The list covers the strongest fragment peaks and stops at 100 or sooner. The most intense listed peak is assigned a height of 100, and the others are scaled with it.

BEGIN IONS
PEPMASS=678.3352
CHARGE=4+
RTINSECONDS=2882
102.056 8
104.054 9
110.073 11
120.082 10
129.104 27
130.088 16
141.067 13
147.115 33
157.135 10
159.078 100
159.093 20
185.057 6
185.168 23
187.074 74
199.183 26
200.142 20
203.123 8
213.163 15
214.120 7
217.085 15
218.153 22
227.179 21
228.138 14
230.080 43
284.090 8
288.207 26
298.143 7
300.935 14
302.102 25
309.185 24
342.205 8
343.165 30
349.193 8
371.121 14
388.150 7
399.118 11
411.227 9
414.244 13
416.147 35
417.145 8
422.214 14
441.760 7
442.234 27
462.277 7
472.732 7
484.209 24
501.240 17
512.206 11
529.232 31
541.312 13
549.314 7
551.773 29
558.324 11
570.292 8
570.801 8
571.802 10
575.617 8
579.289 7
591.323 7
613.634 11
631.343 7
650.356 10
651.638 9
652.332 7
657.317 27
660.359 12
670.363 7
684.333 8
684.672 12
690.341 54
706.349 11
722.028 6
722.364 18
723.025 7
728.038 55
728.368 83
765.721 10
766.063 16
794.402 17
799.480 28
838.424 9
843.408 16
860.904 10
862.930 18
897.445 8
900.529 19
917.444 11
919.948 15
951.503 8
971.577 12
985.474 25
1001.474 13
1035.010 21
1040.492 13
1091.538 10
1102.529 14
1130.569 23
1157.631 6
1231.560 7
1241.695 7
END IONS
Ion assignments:
ion	m/z
y1 +K	147.12
y2 +A	218.15
y3 +M	349.19
y4 +L	462.28
y5 +E	591.32
y6 +D	706.35
y7 +H	843.41
y7++	422.21
y8++ +T	472.73
y9 +G	1001.47
y9++	501.24
y10 +T	1102.53
y10++	551.77
y11 +E	1231.56
y13++ +VI	722.36
y15++ +GS	794.40
y16++ +H	862.93
y16+++	575.62
y17++ +N	919.95
y17+++	613.63
y18++ +M	985.47
y18+++	657.32
y19++ +V	1035.01
y19+++	690.34
y20++ +I	1091.54
y20+++	728.04
y21+++ +I	765.72
b2 +DA	187.07
b3 +D	302.10
b4 +N	416.15
b5 +I	529.23
y1-H2O	129.10
y1-NH3	130.09
y2-H2O	200.14
b3-H2O	284.09
b4-NH3	399.12
b5-NH3	512.21
a2	159.08
a4	388.15
int(IV-CO)	185.17
int(II-CO)	199.18
int(IV)	213.16
int(II)	227.18
int(NI)	228.14
int(DN)	230.08
int(VIE)	342.21
int(DNI)	343.17
E immonium	102.06
M immonium	104.05
H immonium	110.07
y20+++ M+1	728.37
y21+++ M+1	766.06
Sequences that fit:
- DADNIIVMNHGSVIETGTHDELMAK: very strong
Formula: C113H184N32O41S2
Calculated monoisotopic mass: 2709.2738 Da
Matched intensity: 67%
Cleavages seen: 21 of 24
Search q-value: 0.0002
Order not shown by the fragments: D1-A2, G11-S12, V13-I14

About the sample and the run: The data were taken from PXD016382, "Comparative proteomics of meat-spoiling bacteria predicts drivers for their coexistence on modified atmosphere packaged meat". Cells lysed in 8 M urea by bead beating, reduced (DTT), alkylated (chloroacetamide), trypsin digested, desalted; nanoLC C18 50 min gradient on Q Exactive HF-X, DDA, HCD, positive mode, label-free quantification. Sample details: material: bacterial cells; medium: meat simulation medium; time: exponential growth phase. Digested with trypsin. MS2 spectra: HCD, acquired on Q Exactive HF-X.